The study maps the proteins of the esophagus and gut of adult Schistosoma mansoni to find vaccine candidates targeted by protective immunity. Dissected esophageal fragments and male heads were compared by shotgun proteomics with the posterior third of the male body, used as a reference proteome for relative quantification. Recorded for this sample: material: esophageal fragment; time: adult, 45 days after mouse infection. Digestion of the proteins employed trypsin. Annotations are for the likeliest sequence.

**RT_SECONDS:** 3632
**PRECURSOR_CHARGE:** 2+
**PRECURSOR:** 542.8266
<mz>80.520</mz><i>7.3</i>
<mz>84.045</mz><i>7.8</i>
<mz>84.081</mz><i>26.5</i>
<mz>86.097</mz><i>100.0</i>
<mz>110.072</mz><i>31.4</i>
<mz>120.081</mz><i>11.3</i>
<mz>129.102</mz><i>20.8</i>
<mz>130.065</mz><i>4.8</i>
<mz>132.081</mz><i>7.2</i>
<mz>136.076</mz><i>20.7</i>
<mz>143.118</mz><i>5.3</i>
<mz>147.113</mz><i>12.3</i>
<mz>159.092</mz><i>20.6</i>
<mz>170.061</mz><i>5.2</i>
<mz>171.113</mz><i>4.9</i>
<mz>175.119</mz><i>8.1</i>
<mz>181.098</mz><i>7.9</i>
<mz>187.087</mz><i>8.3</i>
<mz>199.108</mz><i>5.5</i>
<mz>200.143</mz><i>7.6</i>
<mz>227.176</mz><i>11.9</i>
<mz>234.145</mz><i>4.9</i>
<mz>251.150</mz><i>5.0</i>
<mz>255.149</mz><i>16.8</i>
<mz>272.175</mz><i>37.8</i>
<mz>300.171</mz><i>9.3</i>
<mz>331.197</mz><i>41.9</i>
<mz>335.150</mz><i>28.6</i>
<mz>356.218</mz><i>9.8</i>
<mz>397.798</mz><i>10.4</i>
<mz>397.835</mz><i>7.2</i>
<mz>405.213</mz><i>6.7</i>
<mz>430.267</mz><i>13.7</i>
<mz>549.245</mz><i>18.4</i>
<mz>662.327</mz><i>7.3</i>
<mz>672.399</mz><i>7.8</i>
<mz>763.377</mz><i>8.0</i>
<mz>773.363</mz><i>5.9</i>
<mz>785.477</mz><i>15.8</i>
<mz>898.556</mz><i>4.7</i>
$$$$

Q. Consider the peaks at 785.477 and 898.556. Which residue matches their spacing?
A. Here the gap is 113.079, a match for leucine or isoleucine (L/I) with its residue mass of 113.084.

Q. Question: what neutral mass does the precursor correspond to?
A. The value is 1083.639 Da, the product of (m/z − 1.00728) and 2.

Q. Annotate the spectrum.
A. {"147.113": "y1", "234.145": "y2", "331.197": "y3", "430.267": "y4", "672.399": "y6", "785.477": "y7", "898.556": "y8", "300.171": "b2", "129.102": "y1-H2O", "272.175": "a2", "227.176": "II internal", "356.218": "ILE internal", "84.045": "imm. E-H2O", "84.081": "imm. K-NH3", "86.097": "imm. L/I", "159.092": "imm. W"}

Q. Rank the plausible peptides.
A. WIILEVPSK (prob. 99%)

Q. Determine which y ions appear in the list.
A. y1, y2, y3, y4, y6, y7 and y8.